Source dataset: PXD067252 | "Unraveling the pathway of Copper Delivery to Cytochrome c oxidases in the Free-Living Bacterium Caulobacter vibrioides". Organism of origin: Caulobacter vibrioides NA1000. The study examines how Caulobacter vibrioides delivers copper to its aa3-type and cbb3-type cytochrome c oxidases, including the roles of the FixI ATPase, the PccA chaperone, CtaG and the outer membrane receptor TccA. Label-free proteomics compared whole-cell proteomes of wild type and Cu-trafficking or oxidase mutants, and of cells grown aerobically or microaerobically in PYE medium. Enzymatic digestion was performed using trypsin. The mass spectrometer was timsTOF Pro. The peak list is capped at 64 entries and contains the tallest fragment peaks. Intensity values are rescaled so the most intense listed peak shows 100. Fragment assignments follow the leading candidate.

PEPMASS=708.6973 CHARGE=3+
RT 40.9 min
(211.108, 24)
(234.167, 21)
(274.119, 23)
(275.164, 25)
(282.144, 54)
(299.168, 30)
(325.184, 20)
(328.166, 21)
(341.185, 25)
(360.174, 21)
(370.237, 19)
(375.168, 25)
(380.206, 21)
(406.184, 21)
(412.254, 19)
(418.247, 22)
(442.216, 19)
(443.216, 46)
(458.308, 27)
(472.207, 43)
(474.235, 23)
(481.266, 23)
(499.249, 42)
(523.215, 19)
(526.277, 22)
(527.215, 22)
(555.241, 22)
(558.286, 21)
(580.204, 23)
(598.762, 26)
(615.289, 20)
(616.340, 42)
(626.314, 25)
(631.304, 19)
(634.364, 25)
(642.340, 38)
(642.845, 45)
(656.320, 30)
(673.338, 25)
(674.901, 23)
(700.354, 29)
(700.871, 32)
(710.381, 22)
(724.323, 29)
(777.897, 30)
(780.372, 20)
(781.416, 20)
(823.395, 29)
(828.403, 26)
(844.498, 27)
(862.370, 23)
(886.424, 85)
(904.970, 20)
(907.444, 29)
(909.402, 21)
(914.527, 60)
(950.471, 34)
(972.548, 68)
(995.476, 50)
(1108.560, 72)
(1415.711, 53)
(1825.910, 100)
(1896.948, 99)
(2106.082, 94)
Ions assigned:
y7²⁺ 443.216
y11²⁺ 642.340
y14²⁺ +GVD 777.897
y17 +AEA 1825.910
y18 +A 1896.948
b3 +QVA 299.168
b5 +AE 499.249
b2-NH3 211.108
b3-NH3 282.144
b9-H2O 823.395
b11-H2O 995.476
b12-H2O 1108.560
y11²⁺ M+1 642.845
Top hit: QVAAEAGVDTALIHYYFGAK (confidence 90%)
PTMs: none
Precursor error: +0.6 ppm
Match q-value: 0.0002
From protein: TetR-family transcriptional regulator (CCNA_00337, A0A0H3C524)
Position in protein: 48-67
Order not fixed by the main ion series: Q1-V2, A4-E5, G7-D9, T10-I13, H14-K20